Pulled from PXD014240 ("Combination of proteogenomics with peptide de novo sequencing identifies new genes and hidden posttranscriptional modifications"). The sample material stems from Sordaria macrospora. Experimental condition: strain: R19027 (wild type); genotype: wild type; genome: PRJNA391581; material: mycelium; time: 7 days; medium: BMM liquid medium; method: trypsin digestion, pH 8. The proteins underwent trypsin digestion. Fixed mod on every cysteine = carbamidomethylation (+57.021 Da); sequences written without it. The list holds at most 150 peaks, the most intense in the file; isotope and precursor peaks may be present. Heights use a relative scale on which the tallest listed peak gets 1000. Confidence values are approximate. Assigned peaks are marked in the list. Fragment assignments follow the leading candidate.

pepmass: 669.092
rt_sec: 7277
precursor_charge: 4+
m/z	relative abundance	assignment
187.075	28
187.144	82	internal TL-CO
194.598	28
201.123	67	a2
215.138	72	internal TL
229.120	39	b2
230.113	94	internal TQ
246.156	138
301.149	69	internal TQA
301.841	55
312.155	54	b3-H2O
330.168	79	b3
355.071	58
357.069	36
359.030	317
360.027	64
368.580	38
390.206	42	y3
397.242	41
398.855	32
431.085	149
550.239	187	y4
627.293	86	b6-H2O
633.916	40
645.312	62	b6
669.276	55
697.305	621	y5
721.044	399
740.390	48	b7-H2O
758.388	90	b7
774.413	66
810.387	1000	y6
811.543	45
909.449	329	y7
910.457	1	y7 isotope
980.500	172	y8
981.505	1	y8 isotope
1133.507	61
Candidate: LDTLSDLYETVTITQAVIFCNTR [90%]
Theoretical neutral mass: 2672.3367 Da
Share of listed intensity explained: 66%
Bond coverage: 10 of 22
Protein match: ATP-dependent RNA helicase eIF4A (SMACR_00367, A0A8S8ZRD4)
Protein positions: 251-273
Taxon: Sordaria macrospora
Measured neutral mass: 2672.339 Da
Order not fixed by the main ion series: L1-D2, L4-D6, Y8-Q15, N21-R23